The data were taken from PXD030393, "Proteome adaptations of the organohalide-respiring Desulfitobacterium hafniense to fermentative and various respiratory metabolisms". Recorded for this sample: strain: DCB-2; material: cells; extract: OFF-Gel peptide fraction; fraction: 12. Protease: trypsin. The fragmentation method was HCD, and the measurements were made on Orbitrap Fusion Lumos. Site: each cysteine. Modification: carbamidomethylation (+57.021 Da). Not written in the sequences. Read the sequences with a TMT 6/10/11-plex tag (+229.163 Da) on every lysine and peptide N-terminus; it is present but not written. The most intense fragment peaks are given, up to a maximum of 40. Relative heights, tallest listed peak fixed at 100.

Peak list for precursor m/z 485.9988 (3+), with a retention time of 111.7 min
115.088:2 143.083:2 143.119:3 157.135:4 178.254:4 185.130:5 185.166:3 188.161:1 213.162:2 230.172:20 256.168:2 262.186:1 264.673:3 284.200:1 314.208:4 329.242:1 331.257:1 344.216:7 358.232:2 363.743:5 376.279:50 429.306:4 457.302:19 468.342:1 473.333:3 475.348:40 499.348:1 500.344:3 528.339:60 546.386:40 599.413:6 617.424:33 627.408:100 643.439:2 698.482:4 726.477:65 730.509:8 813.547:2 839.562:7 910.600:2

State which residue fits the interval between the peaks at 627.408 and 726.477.
The residue matching the gap of 99.069 is valine (V), residue mass 99.068.

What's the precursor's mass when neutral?
Multiplying (m/z − 1.00728) by 3 gives a neutral mass of 1454.975 Da.

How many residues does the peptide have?
Number of residues: 10.

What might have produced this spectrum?
#1 NLAVVLAAVK (almost certain, 99%)

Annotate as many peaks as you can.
{"376.28": "y1", "475.35": "y2", "546.39": "y3", "617.42": "y4", "730.51": "y5", "500.34": "y8++", "344.22": "b1", "457.30": "b2", "528.34": "b3", "627.41": "b4", "726.48": "b5", "839.56": "b6", "910.60": "b7", "599.41": "y4-H2O", "429.31": "a2", "698.48": "a5", "115.09": "internal AA-CO", "143.08": "internal AA", "157.14": "internal LA-CO", "185.13": "internal LA", "185.17": "internal VL-CO", "213.16": "internal VL", "256.17": "internal LAA", "284.20": "internal LAV", "230.17": "intact tag"}

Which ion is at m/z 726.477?
The peak at m/z 726.477 is assigned to b5, which represents the first 5 residues (NLAVV), charge 1+.

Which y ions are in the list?
y1, y2, y3, y4, y5 and y8.

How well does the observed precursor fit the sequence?
Calc. m/z 485.9936, error +10.7 ppm.

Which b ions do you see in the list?
b1, b2, b3, b4, b5, b6 and b7.